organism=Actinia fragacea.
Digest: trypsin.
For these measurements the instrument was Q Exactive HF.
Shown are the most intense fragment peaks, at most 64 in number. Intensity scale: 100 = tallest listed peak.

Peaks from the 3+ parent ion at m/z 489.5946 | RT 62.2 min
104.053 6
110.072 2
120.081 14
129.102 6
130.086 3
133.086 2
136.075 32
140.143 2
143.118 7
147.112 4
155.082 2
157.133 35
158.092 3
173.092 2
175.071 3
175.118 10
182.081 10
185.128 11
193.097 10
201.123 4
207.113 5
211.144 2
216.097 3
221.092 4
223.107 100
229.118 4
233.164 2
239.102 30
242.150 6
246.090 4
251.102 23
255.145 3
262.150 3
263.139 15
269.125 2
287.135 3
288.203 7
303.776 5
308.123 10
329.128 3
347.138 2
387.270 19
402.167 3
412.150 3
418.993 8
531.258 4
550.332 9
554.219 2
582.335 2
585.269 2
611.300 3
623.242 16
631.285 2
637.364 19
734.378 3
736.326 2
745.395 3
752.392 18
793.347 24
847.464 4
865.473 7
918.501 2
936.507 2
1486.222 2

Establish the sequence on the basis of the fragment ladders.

Given a precursor m/z of 489.5946 and a charge of 3+, the neutral mass equals 1465.762 Da.

y series from the C-terminal end, starting value H2O + H+ (19.018):
y1 175.118: +156.100 = R
y2 288.203: +113.085 = L/I
y3 387.270: +99.067 = V
y4 550.332: +163.062 = Y
y5 637.364: +87.032 = S
y6 752.392: +115.028 = D
y7 865.473: +113.081 = L/I
y8 936.507: +71.034 = A
How far from the last y ion to MH+? 530.26 = an unresolved gap

b series, N-terminal end first, starting from the mass of a proton (1.007):
b2 185.128: +184.121 = possibly A + L/I
b 531.258: +346.130 = an unresolved gap

So far the sequence reads <184.121><346.130>ALDSYVLR, with masses in place of the unread parts. Read L as L or I.

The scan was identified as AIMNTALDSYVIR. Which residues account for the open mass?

AI accounts for the 184.121 gap (calc. 184.121).
MNT accounts for the 346.130 gap (calc. 346.131).
Calculated mass 1465.760 Da; observed 1465.762 Da.

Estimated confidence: very strong
Assigned peaks: [(104.053, "imm(M)"), (136.075, "imm(Y)"), (157.133, "a(2)"), (158.092, "y(1)-NH3"), (175.118, "y(1)"), (185.128, "b(2)"), (269.125, "NTA-H2O internal"), (287.135, "NTA internal"), (288.203, "y(2)"), (329.128, "MNT-H2O internal"), (347.138, "MNT internal"), (387.270, "y(3)"), (531.258, "b(5)"), (550.332, "y(4)"), (585.269, "b(6)-NH3"), (637.364, "y(5)"), (734.378, "y(6)-H2O"), (752.392, "y(6)"), (847.464, "y(7)-H2O"), (865.473, "y(7)"), (918.501, "y(8)-H2O"), (936.507, "y(8)")]